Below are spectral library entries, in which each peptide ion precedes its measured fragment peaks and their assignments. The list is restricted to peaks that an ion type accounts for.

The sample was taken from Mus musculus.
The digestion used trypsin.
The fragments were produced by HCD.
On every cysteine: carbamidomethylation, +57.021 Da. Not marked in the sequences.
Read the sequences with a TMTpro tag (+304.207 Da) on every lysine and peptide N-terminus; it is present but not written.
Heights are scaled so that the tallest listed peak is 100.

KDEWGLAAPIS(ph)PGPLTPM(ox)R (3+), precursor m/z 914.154
MZ:175.119, rel:16, ion:y1
MZ:355.209, rel:19, ion:y3-CH4SO
MZ:419.208, rel:12, ion:y3
MZ:426.776, rel:31, ion:b2++
MZ:456.257, rel:9, ion:y4-CH4SO
MZ:491.297, rel:28, ion:b3++
MZ:584.337, rel:17, ion:b4++
MZ:612.848, rel:53, ion:b5++
MZ:666.394, rel:19, ion:y6-CH4SO
MZ:669.390, rel:62, ion:b6++
MZ:704.909, rel:100, ion:b7++
MZ:723.416, rel:10, ion:y7-CH4SO
MZ:740.427, rel:77, ion:b8++
MZ:740.929, rel:80, ion:b8++ isotope
MZ:820.468, rel:93, ion:y8-CH4SO
MZ:852.544, rel:10, ion:b2
MZ:884.467, rel:32, ion:y8
MZ:1163.625, rel:22, ion:y11-H3PO4
MZ:1224.685, rel:11, ion:b5
MZ:1234.659, rel:10, ion:y12-H3PO4
MZ:1337.771, rel:9, ion:b6
MZ:1338.775, rel:11, ion:b6 isotope
MZ:1408.809, rel:16, ion:b7
MZ:1479.847, rel:20, ion:b8
Assignment confidence: 0.98